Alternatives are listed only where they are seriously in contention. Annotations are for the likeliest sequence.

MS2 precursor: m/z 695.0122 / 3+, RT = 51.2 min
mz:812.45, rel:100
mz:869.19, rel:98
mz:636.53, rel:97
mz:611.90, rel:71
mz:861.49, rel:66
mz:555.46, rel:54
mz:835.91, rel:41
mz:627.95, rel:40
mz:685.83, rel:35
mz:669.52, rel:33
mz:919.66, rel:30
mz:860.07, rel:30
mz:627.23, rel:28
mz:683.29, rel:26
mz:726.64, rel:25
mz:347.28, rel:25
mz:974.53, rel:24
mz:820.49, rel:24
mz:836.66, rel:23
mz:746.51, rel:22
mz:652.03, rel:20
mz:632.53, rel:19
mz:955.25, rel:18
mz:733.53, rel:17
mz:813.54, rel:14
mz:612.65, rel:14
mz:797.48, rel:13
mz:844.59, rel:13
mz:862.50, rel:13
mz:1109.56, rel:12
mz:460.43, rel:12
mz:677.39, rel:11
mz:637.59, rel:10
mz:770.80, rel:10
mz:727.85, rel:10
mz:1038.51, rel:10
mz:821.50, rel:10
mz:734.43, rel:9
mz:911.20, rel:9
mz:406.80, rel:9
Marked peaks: 347.28: y3; 460.43: y4; 632.53: y6; 746.51: y7; 861.49: y8; 974.53: y9; 636.53: y12²⁺; 406.80: b8²⁺; 1038.51: b10; 1109.56: b11; 555.46: b11²⁺; 611.90: b12²⁺; 669.52: b13²⁺; 726.64: b14²⁺; 869.19: b17²⁺; 919.66: b18²⁺; 955.25: b19²⁺; 860.07: b17-H2O²⁺; 812.45: b8 or b16²⁺; 862.50: y8 isotope
Sequence: ARPMADGLPEAIDNGDITAR - confident
Elemental formula: C86H143N27O31S | Share of listed intensity explained: 67% | Precursor neutral mass: 2082.015 Da | Order not fixed by the main ion series: A1-L8, P9-E10, G15-D16

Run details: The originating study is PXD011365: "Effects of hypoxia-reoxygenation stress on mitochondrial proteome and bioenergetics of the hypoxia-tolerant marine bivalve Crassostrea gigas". Taxonomy: Magallana gigas. The sample: material: gill mitochondria. The protein sample was treated with trypsin for digestion. Fragmentation = CID. Fragments were measured at unit resolution, so match them within 0.5 m/z.